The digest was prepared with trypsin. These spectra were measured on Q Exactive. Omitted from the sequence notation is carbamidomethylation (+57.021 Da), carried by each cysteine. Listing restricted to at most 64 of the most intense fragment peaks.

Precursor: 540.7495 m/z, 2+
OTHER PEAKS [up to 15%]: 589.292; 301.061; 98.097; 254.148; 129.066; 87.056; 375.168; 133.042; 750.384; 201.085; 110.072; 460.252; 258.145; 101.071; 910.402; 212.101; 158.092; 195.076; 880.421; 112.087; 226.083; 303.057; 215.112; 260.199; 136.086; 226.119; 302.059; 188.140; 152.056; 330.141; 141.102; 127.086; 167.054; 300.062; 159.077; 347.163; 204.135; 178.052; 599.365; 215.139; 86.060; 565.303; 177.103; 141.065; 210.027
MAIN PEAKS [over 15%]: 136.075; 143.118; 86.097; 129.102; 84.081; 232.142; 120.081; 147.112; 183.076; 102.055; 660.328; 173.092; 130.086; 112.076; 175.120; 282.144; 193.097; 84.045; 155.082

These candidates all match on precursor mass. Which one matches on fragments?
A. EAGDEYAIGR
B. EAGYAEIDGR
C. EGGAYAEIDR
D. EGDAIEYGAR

B: EAGYAEIDGR.

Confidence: almost certain
Assigned peaks:
136.075	Imm-Y
86.097	Imm-L/I
232.142	y2
183.076	b2-H2O
102.055	a1
660.328	y6
173.092	a2
175.120	y1
84.045	Imm-E-H2O
589.292	y5
201.085	b2
460.252	y4
158.092	y1-NH3
880.421	y8
112.087	Imm-R-NH3
215.112	y2-NH3
330.141	y3-NH3
347.163	y3